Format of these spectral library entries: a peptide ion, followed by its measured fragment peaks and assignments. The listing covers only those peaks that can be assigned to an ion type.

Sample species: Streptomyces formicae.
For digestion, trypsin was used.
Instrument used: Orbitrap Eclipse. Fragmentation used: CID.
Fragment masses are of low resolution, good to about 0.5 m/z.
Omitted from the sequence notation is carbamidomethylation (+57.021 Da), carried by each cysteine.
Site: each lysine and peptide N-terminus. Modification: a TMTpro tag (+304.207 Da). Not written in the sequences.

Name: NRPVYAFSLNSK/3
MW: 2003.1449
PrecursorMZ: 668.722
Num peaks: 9
451.29 61 y1
503.24 41 b6²⁺
538.35 100 y2
576.76 39 b7²⁺
611.42 45 b8-H2O²⁺
620.28 79 b8²⁺
635.37 41 y3-NH3
652.26 81 y3
733.86 81 b10²⁺
Probability: 0.99

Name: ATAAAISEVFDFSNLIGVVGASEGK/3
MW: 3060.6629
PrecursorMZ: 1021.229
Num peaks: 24
508.32 22 y2
637.42 15 y3
724.47 27 y4 or y12²⁺
795.46 16 y5
796.43 7 y5 iso1
803.49 16 b6
852.41 63 y6
853.44 31 y6 iso1
921.93 100 b15²⁺
951.53 38 y7
952.52 24 y7 iso1
978.51 55 b16²⁺
1056.51 50 b18²⁺
1106.07 52 b19²⁺
1107.57 45 y9
1108.55 24 y9 iso1
1118.59 15 b9
1119.60 8 b9 iso1
1134.60 16 b20²⁺
1170.09 24 b21²⁺
1220.72 9 y10
1265.66 8 b10
1527.72 11 b12
1528.74 11 b12 iso1
Probability: 0.99

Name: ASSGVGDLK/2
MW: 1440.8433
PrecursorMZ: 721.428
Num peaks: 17
348.08 7 a1
376.26 17 b1
451.25 31 y1
463.20 6 b2
550.25 8 b3
564.37 86 y2
607.24 8 b4
706.28 12 b5
712.41 34 precursor-H2O²⁺
736.40 15 y4
763.35 5 b6
835.64 5 y5
878.46 100 b7
892.46 13 y6
979.56 15 y7
991.53 32 b8
1066.51 28 y8
Probability: 0.99

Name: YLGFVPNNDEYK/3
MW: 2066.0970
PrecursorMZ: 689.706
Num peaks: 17
451.26 15 y1
452.25 1 y1 iso1
583.24 4 y7-H2O²⁺
592.44 100 y7²⁺
605.48 2 b8²⁺
614.40 11 y2
615.33 2 y2 iso1
727.39 3 b10²⁺
743.45 3 y3
785.43 7 b4
786.36 2 b4 iso1
809.35 3 b11²⁺
858.43 2 y4
884.47 62 b5
885.47 19 b5 iso1
1183.57 5 y7
1184.46 2 y7 iso1
Probability: 0.99

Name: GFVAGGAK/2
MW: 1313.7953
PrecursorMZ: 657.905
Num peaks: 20
362.22 13 b1
451.26 37 y1
481.27 10 a2
509.29 52 b2
522.34 15 y2
579.40 25 y3
608.37 93 b3
609.33 9 b3 iso1
636.36 93 y4
637.27 10 y4 iso1
648.98 53 precursor-H2O²⁺
679.46 63 b4
680.40 9 b4 iso1
707.47 100 y5
708.34 17 y5 iso1
736.41 17 b5
793.40 14 b6
806.43 41 y6
864.52 33 b7
953.55 18 y7
Probability: 0.99

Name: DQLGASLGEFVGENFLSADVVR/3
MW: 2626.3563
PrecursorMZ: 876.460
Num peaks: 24
373.26 16 y3
488.28 52 y4
548.30 21 b2
559.36 36 y5
588.39 29 b9²⁺
646.38 94 y6
647.32 17 y6 iso1
711.33 36 b11²⁺
759.53 34 y7
789.48 32 b5
858.48 30 b6-H2O
934.94 100 b15²⁺
989.54 18 b7
991.43 76 b16²⁺
1020.57 21 y9
1034.98 26 b17²⁺
1061.50 51 b18-H2O²⁺
1149.61 19 y10
1175.53 26 b9
1178.01 31 b20²⁺
1206.58 53 y11
1207.56 23 y11 iso1
1227.52 50 b21²⁺
1421.73 29 b11
Probability: 0.99